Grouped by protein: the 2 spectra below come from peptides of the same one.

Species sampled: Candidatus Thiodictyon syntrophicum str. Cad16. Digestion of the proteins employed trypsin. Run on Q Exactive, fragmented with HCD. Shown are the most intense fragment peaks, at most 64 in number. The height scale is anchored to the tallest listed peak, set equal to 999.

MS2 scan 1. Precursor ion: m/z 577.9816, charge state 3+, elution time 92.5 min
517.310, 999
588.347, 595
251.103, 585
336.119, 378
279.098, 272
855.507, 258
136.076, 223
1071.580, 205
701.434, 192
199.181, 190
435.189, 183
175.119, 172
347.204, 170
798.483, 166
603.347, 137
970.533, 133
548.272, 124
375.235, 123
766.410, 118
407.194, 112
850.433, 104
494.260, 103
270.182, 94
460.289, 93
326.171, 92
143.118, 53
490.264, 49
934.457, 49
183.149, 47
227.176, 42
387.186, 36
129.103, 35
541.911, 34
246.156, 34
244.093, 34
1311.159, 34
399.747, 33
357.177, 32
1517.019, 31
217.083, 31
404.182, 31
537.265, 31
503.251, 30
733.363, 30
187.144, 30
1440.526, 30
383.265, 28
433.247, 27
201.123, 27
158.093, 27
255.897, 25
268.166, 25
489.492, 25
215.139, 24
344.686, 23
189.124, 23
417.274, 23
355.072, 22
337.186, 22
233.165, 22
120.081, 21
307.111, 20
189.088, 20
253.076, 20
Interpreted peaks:
175.119: y1 +R
246.156: y2 +A
347.204: y3 +T
460.289: y4 +I
517.310: y5 +G
588.347: y6 +A
701.434: y7 +L
798.483: y8 +P
399.747: y8++
855.507: y9 +G
970.533: y10 +D
1071.580: y11 +T
279.098: b2 +DY
336.119: b3 +G
435.189: b4 +V
548.272: b5 +L
934.457: b9
158.093: y1-NH3
251.103: a2
407.194: a4
187.144: internal IT-CO
189.088: internal TD-CO
199.181: internal LI-CO
215.139: internal IT
217.083: internal TD
227.176: internal LI
268.166: internal GPL
270.182: internal GVL
383.265: internal GVLI
387.186: internal ITDG
433.247: internal YGVL
136.076: imm Y
Best hit: DYGVLITDGPLAGITAR (confidence 0.99)

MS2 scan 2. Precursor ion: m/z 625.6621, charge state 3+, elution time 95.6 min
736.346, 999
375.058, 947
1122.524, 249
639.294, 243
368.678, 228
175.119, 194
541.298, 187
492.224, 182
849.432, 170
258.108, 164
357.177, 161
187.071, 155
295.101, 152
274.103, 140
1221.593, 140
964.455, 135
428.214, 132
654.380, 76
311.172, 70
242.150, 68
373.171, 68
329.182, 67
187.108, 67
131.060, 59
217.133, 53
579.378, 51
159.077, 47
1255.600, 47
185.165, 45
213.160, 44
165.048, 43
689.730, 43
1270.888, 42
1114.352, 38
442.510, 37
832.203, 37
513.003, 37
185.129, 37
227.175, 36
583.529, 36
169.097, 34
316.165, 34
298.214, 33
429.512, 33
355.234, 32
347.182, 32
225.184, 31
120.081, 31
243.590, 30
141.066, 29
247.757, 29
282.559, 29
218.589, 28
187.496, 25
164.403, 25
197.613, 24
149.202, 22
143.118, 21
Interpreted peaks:
175.119: y1 +R
492.224: y4 +AMD
639.294: y5 +F
736.346: y6 +P
368.678: y6++
849.432: y7 +L
964.455: y8 +D
1122.524: y10 +SA
1221.593: y11 +V
187.071: b2 +AD
258.108: b3 +A
357.177: b4 +V
428.214: b5 +A
541.298: b6 +L
654.380: b7 +I
159.077: a2
329.182: a4
169.097: internal VS-H2O
185.129: internal AL
185.165: internal IV-CO
187.108: internal VS
213.160: internal IV
227.175: internal LI
242.150: internal AVA
274.103: internal SAD
298.214: internal ALI
316.165: internal PFA
355.234: internal AVAL
373.171: internal VSAD
120.081: imm F
Best hit: ADAVALIVSADLPFAMDR (confidence 0.99)

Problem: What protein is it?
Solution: Thiol peroxidase (tpx, A0A2K8UCP4).

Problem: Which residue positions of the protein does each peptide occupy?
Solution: ADAVALIVSADLPFAMDR (75-92), DYGVLITDGPLAGITAR (116-132).

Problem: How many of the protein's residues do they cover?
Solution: Residue count: 35 covered of 166 total (21%).